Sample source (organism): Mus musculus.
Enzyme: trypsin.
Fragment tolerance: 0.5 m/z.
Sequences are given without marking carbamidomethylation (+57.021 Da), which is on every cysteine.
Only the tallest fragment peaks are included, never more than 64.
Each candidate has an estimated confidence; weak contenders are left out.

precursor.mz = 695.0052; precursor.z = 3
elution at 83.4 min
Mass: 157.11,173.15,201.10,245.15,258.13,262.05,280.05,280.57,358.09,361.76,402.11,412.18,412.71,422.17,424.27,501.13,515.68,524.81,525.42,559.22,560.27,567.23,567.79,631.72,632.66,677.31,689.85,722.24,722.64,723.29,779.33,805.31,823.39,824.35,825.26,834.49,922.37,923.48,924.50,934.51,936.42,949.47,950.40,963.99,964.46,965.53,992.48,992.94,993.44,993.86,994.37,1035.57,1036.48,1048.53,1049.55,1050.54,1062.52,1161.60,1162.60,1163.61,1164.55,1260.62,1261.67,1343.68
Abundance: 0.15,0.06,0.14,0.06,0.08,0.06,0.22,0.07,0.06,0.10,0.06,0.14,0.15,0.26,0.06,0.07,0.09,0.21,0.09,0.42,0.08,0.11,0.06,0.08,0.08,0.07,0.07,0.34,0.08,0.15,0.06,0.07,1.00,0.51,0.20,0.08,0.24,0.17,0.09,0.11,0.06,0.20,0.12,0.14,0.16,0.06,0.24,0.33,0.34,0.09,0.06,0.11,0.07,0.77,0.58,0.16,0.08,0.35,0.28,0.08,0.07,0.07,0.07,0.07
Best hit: VGSQYRLEDIVTYHCSR
Probability: 99%
Other possibilities: nothing close
Modifications: only the fixed ones
Chemical formula: C89H139N27O29S
Theoretical neutral mass: 2081.9953 Da
Precursor error: -0.7 ppm
Explained intensity: 66%
Bond coverage: 9 of 16
Measured neutral mass: 2081.994 Da
Peak identities: 823.39 = y6; 1048.53 = b9; 1049.55 = b9 isotope; 824.35 = y6 isotope; 559.22 = y4; 1161.60 = b10; 722.24 = y5; 992.94 = y16++; 1162.60 = b10 isotope; 422.17 = y3; 922.37 = y7; 280.05 = y4++; 524.81 = b9++; 923.48 = y7 isotope; 964.46 = y15++; 157.11 = b2; 412.18 = y6++; 567.23 = y9-NH3++ or y9-H2O++; 1035.57 = y8; 361.76 = y5++; 515.68 = b9-H2O++; 560.27 = y4 isotope; 1260.62 = b11; 1261.67 = b11 isotope; 805.31 = y6-H2O; 1343.68 = b12-H2O; 1036.48 = y8 isotope; 245.15 = y2-NH3; 262.05 = y2